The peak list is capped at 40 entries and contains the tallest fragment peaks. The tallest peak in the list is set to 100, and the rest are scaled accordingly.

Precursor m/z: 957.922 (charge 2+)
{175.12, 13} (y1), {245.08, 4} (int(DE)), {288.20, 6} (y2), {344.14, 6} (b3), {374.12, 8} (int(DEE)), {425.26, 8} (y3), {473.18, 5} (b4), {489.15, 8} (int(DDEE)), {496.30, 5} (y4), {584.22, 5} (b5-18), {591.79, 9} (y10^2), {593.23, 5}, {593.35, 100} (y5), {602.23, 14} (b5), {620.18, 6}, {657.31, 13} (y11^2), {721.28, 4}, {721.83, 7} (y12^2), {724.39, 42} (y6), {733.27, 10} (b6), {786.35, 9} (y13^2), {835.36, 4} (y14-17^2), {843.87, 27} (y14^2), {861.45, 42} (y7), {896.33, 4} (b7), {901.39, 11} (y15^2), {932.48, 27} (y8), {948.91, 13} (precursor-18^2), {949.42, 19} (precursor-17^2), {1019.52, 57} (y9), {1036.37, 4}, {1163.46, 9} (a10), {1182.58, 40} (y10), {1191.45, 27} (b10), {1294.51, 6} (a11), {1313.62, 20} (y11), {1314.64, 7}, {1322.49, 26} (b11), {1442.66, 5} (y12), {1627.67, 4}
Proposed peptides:
* LDDEEMYSAHMPAHLR - secure, 99%
Mods: none | Molecular formula: C81H123N23O27S2 | Matched intensity: 95% | Bond coverage: 15 of 15 | Protein: Marginal zone B- and B1-cell-specific protein (MZB1, Q8WU39) | Protein positions: 34-49 | Order not shown by the fragments: none

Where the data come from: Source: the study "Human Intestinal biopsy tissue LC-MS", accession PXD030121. The specimen is from Homo sapiens. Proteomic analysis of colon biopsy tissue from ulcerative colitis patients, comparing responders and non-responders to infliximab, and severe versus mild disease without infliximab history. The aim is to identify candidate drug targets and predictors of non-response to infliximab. Experimental condition: material: colon biopsy tissue; clinical group: severe ulcerative colitis; treatment: none (no infliximab history). The peptides result from digestion with trypsin. Tandem mass spectra were obtained on Orbitrap Exploris 480 by means of HCD fragmentation.